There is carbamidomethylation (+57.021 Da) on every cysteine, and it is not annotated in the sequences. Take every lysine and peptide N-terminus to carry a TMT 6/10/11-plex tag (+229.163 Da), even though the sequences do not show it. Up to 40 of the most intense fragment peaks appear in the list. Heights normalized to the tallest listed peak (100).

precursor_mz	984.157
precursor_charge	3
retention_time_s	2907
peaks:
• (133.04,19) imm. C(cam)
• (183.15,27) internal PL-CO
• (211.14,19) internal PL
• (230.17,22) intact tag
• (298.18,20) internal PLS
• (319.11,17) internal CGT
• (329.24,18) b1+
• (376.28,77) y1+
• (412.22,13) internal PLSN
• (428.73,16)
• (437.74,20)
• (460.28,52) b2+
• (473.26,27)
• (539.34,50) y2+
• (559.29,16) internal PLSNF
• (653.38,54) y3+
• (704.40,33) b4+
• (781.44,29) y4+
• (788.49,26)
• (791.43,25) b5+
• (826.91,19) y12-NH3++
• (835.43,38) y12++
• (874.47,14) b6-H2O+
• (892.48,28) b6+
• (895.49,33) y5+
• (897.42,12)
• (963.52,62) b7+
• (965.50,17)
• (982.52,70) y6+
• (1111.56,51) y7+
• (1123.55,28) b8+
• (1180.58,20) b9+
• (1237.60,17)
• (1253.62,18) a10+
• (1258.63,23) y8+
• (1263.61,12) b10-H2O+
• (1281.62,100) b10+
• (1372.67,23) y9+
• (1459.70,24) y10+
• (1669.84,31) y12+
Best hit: VMPFSTACGTPLSNFESNQNYK
Reliability: 99%
Modifications: only the fixed ones; Chemical formula: C124[13C]8H202N30[15N]2O40S2; Calculated monoisotopic mass: 2949.4407 Da; Protein: Isoleucine--tRNA ligase, cytoplasmic (Iars1, F1LS86); Residues: 178-199

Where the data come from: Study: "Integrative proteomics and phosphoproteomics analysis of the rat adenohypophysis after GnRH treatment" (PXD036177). Sample from Rattus norvegicus. Experimental condition: material: adenohypophysis; multiplexed conditions: negative control and GnRH (gonadorelin) treated. Protease: trypsin. The instrument in this experiment was Q Exactive HF; ions were fragmented by HCD.